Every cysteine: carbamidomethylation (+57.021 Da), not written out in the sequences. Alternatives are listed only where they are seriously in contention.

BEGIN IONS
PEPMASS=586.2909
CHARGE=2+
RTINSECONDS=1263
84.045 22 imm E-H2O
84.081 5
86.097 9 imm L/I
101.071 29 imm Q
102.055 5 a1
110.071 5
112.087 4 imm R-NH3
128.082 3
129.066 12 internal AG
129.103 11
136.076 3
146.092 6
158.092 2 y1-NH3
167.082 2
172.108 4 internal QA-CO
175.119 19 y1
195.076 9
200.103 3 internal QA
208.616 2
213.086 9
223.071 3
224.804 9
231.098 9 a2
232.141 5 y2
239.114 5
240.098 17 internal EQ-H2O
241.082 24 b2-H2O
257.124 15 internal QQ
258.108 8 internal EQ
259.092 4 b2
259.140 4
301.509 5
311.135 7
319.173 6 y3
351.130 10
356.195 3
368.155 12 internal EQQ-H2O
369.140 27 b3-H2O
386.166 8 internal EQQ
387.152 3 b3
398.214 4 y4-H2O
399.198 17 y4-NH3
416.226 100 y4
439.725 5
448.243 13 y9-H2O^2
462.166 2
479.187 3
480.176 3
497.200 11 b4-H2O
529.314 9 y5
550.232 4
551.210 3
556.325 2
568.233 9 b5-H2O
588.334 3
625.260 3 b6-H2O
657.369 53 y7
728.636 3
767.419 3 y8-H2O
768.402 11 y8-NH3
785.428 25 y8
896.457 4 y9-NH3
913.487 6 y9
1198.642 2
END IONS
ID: EEQQAGLPSGR 99%
Modifications: none | Calculated monoisotopic mass: 1170.5629 Da | Precursor mass error: +3.7 ppm | Bond coverage: 8 of 10 | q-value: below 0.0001 | Precursor neutral mass: 1170.567 Da

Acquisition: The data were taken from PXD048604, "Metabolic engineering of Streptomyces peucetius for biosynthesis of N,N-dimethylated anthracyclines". Derived from Streptomyces peucetius subsp. caesius. Proteins were subjected to digestion with trypsin. Precursors were fragmented using HCD; instrument: Q Exactive HF.